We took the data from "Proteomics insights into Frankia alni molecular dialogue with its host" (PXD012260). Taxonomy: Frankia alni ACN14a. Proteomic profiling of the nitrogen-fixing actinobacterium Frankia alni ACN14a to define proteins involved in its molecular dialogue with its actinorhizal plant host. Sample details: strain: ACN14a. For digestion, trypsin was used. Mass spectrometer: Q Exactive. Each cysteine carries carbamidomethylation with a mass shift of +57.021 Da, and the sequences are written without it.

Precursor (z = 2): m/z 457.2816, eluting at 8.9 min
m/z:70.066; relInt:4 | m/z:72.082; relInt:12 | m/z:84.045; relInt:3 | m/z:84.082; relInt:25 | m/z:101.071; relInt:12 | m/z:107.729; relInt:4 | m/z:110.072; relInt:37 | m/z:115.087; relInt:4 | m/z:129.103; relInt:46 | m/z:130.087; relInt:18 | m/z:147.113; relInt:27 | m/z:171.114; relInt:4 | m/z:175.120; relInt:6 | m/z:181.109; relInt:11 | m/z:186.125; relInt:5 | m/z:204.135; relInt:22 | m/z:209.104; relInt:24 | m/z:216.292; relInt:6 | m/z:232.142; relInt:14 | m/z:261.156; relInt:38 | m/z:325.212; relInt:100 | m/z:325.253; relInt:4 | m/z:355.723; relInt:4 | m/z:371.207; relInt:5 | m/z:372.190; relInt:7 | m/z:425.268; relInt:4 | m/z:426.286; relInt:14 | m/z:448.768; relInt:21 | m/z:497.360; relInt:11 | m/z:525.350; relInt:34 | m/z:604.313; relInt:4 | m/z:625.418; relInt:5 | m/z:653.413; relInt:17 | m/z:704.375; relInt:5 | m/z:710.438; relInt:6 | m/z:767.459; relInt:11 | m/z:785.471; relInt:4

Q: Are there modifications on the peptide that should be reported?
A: No, none.

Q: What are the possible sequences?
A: RVVAVQGGK (99%)

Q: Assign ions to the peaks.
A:
m/z 129.103: y1-H2O
m/z 261.156: y3
m/z 525.350: b5
m/z 147.113: y1
m/z 84.082: immonium K-NH3
m/z 204.135: y2
m/z 448.768: precursor-NH3++
m/z 130.087: y1-NH3
m/z 653.413: b6
m/z 426.286: b4
m/z 101.071: immonium Q
m/z 72.082: immonium V
m/z 497.360: a5
m/z 767.459: b8
m/z 372.190: y4-NH3
m/z 710.438: b7
m/z 186.125: y2-H2O
m/z 625.418: a6
m/z 371.207: y4-H2O
m/z 355.723: b7++
m/z 84.045: immonium Q-NH3